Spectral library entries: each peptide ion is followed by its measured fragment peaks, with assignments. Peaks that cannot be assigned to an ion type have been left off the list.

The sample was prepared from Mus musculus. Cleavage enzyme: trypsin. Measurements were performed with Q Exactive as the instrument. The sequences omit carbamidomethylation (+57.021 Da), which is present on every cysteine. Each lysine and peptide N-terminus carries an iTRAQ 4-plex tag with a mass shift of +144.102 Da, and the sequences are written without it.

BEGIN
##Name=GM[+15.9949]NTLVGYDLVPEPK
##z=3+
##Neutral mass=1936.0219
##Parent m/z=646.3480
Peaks
1111.520, 16 = b(9)
833.432, 12 = b(7)
805.437, 9 = a(7)
776.411, 22 = b(6)
677.342, 24 = b(5)
564.257, 12 = b(4)
388.267, 100 = y(2)
336.120, 10 = int GYD
291.215, 98 = y(1)
145.108, 93 = whole tag
136.076, 27 = Imm-Y
END
Confidence in the match: 99%

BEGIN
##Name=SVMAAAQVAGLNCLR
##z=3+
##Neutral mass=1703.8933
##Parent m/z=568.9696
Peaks
902.487, 28 = b(8)
803.420, 100 = b(7)
732.382, 70 = y(6)
675.362, 51 = b(6)
604.325, 94 = b(5)
562.277, 23 = y(4)
533.288, 65 = b(4)
462.250, 28 = b(3)
338.184, 13 = y(5) 2+
331.209, 12 = b(2)
288.203, 9 = y(2)
232.141, 9 = b(1)
228.134, 10 = int VAG
175.119, 34 = y(1)
145.108, 41 = whole tag
133.043, 14 = Imm-C(cam)
101.071, 14 = Imm-Q
END
Confidence in the match: 99%

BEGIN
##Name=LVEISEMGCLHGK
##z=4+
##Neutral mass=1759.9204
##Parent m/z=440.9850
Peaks
815.429, 10 = y(6)
668.411, 11 = b(5)-H2O
598.380, 14 = y(4)
529.256, 8 = y(8)-H2O 2+
486.304, 92 = b(3)
485.295, 58 = y(3)
473.740, 17 = y(7) 2+
458.309, 12 = a(3)
408.219, 25 = y(6) 2+
379.709, 6 = y(5) 2+
357.262, 23 = b(2)
349.100, 13 = int MGC
348.236, 100 = y(2)
330.226, 6 = y(2)-H2O
299.693, 8 = y(4) 2+
291.215, 92 = y(1)
258.193, 41 = b(1)
243.151, 31 = y(3) 2+
230.198, 14 = a(1)
218.060, 10 = int GC
217.082, 11 = int SE
189.087, 13 = int SE-CO
145.108, 39 = whole tag
133.043, 11 = Imm-C(cam)
110.071, 33 = Imm-H
104.053, 9 = Imm-M
102.055, 17 = Imm-E
END
Confidence in the match: 99%